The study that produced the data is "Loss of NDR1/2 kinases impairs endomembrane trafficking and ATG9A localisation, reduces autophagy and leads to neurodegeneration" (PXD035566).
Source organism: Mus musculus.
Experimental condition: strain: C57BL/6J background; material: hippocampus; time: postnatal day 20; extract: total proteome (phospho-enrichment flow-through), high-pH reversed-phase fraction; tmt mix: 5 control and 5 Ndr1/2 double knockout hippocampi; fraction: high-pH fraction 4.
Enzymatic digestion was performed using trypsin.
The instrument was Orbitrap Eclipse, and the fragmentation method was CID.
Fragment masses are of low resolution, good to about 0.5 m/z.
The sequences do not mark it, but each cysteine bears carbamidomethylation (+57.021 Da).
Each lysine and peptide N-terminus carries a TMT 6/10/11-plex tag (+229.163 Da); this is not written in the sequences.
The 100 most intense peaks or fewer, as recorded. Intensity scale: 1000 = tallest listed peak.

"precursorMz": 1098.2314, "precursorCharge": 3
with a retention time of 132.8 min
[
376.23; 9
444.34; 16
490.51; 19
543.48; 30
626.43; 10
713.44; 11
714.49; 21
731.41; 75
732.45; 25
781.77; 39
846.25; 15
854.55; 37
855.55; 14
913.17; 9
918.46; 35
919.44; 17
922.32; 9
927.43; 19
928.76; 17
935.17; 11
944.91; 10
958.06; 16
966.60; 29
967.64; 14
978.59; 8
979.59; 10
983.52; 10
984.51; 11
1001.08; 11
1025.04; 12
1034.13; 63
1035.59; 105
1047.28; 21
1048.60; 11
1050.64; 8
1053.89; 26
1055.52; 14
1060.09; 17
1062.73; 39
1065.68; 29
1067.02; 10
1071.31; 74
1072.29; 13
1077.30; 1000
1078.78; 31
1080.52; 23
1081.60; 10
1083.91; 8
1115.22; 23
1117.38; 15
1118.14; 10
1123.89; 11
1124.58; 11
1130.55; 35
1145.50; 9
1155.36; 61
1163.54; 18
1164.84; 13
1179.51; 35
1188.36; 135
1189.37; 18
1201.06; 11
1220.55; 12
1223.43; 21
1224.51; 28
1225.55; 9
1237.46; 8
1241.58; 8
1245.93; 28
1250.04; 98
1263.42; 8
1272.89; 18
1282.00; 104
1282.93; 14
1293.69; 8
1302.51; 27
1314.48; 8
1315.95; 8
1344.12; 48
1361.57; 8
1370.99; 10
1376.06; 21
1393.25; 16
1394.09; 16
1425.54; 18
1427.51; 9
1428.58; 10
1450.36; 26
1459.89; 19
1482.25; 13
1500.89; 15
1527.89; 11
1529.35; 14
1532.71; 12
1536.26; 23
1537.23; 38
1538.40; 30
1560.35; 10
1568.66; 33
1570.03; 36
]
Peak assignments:
* 543.48 = b3
* 714.49 = y4-NH3
* 731.41 = y4
* 732.45 = y4 isotope
* 918.46 = b6
* 919.44 = b6 isotope
* 966.60 = y14^2
* 1065.68 = b16^2
* 1188.36 = y18^2
* 1282.00 = b20^2
* 1450.36 = b23-H2O^2
Candidate peptides:
1. TLVM[Oxidation]LDEQGEQLERIEEGMDQINK: 99%
Calculated monoisotopic mass: 3291.6732 Da | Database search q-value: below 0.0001 | From protein: Synaptosomal-associated protein 25 (Snap25, P60879) | Precursor neutral mass: 3291.672 Da | Residues whose order the peaks leave open: T1-V3, M4-D6, E7-E10, Q11-E16, E17-D20, Q21-K24